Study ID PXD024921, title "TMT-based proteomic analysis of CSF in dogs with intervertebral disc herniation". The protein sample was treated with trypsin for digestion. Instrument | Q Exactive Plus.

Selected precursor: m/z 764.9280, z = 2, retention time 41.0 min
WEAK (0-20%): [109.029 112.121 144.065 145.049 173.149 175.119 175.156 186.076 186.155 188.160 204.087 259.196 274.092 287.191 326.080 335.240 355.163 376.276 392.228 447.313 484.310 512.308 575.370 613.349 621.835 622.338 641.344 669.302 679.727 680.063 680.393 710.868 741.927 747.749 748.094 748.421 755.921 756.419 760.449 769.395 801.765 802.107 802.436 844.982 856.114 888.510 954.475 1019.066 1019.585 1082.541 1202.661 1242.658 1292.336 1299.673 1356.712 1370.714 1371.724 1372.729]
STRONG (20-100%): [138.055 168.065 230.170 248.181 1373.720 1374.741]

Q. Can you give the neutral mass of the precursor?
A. Subtract 1.00728 from the m/z and multiply the result by 2: 1527.841 Da.

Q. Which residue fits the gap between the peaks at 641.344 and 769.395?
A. Taking the difference yields 128.051, in agreement with glutamine (Q), residue mass 128.059.

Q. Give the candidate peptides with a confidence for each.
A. [+229.1629]-GPGAEQGQQAK[+229.1629] 99%

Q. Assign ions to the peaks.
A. 230.170 cleaved tag; 259.196 a1; 287.191 b1; 355.163 internal PGAE; 376.276 y1; 447.313 y2; 484.310 a4; 512.308 b4; 575.370 y3; 613.349 a5; 621.835 y10^2; 622.338 y10^2 13C; 641.344 b5; 755.921 parent-H2O^2; 756.419 parent-NH3^2; 760.449 y5; 769.395 b6; 888.510 y6; 954.475 b8; 1082.541 b9; 1242.658 y10

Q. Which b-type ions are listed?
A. b1, b4, b5, b6, b8 and b9.